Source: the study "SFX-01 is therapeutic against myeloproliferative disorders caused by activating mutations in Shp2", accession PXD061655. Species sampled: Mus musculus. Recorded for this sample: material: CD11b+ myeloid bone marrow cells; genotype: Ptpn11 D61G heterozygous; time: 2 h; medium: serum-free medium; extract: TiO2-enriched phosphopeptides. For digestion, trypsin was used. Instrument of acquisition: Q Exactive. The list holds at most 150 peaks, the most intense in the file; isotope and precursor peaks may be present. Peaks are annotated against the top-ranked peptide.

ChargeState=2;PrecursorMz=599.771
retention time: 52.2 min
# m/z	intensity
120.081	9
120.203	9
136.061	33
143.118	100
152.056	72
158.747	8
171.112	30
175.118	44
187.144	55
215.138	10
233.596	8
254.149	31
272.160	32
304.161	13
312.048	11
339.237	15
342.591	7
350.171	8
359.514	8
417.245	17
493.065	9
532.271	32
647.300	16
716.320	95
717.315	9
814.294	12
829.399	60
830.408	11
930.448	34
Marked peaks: 143.118 -> a2+, 171.112 -> b2+, 175.118 -> y1+, 187.144 -> int. LT-CO, 215.138 -> int. LT, 254.149 -> b3-H2O+, 272.160 -> b3+, 304.161 -> y2+, 417.245 -> y3+, 532.271 -> y4+, 647.300 -> y5+, 716.320 -> y6-H3PO4+, 814.294 -> y6+, 829.399 -> y7-H3PO4+, 830.408 -> y7-H3PO4+ isotope, 930.448 -> y8-H3PO4+
Ranking:
* GLTLS[+79.9663]DDLER 0.99
Modifications: phosphorylation on S5; Chemical formula: C46H80N13O22P; Intensity explained: 74%; Backbone bonds with an ion: 8 of 9; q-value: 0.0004; Source protein: Eukaryotic translation initiation factor 5 (Eif5, P59325); Observed mass: 1197.527 Da